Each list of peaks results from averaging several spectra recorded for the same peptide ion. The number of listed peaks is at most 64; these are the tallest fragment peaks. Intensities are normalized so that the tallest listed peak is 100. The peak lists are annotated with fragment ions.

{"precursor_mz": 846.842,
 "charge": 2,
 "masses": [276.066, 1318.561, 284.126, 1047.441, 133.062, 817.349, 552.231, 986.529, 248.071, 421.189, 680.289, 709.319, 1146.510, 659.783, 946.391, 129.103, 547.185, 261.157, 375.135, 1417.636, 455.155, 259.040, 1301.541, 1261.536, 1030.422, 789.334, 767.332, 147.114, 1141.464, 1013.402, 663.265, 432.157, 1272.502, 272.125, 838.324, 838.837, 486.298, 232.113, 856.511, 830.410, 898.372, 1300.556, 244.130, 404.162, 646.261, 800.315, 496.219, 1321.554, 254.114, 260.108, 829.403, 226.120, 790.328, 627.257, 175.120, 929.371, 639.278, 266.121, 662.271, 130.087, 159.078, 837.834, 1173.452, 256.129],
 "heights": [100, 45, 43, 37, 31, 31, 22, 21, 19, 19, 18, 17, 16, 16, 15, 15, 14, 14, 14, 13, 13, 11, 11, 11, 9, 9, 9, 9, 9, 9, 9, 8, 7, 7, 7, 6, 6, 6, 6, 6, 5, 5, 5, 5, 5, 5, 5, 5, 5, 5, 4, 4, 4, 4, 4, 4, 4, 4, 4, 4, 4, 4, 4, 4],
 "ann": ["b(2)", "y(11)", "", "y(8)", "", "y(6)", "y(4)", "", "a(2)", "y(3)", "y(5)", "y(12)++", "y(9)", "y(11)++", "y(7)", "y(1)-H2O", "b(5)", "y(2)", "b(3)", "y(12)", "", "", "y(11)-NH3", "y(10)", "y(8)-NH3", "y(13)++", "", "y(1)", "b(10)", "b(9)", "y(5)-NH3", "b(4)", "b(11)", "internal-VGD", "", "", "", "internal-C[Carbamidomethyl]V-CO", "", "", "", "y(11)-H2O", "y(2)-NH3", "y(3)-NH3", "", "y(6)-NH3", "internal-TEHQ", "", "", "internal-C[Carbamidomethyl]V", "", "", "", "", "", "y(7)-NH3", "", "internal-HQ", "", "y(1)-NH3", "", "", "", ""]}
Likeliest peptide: DC[Carbamidomethyl]VGDVTEHQMC[Carbamidomethyl]NK (99%)
Formula: C65H105N21O26S3; Share of listed intensity explained: 72%; Organism: Mus musculus; Residues whose order the peaks leave open: none

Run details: Sample: Mus musculus. How were the ions fragmented? By HCD.